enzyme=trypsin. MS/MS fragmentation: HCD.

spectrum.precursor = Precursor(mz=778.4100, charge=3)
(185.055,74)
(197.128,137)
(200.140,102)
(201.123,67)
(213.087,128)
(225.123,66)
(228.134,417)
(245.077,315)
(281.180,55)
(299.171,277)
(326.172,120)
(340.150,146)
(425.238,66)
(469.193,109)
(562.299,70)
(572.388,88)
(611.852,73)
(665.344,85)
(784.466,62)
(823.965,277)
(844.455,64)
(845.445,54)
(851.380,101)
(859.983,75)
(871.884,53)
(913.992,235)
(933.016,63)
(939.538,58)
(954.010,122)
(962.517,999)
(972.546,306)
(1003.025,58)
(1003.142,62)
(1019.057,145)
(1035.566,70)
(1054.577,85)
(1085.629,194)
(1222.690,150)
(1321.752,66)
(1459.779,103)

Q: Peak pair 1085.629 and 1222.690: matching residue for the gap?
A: Difference 137.061, in line with histidine (H) (residue mass 137.059).

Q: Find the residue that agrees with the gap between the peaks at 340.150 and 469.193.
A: Gap of 129.043 observed, consistent with residue mass 129.043 for glutamate (E).

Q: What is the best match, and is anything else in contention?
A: [Gln->pyro-Glu]-QLDEFAPDIVHISTPDIVGRK, near certain

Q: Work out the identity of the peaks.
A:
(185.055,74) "?"
(197.128,137) "a2"
(200.140,102) "?"
(201.123,67) "?"
(213.087,128) "?"
(225.123,66) "b2"
(228.134,417) "?"
(245.077,315) "?"
(281.180,55) "?"
(299.171,277) "?"
(326.172,120) "int(PDI)"
(340.150,146) "b3"
(425.238,66) "int(PDIV)"
(469.193,109) "b4"
(562.299,70) "int(PDIVH)"
(572.388,88) "y5"
(611.852,73) "y11 2+"
(665.344,85) "?"
(784.466,62) "y7"
(823.965,277) "y15 2+"
(844.455,64) "?"
(845.445,54) "?"
(851.380,101) "?"
(859.983,75) "?"
(871.884,53) "?"
(913.992,235) "?"
(933.016,63) "y17 2+"
(939.538,58) "?"
(954.010,122) "?"
(962.517,999) "?"
(972.546,306) "y9"
(1003.025,58) "?"
(1003.142,62) "?"
(1019.057,145) "?"
(1035.566,70) "?"
(1054.577,85) "?"
(1085.629,194) "y10"
(1222.690,150) "y11"
(1321.752,66) "y12"
(1459.779,103) "?"

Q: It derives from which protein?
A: Glycosyl transferase (CT1882, Q8KBA7), residues 78 to 98.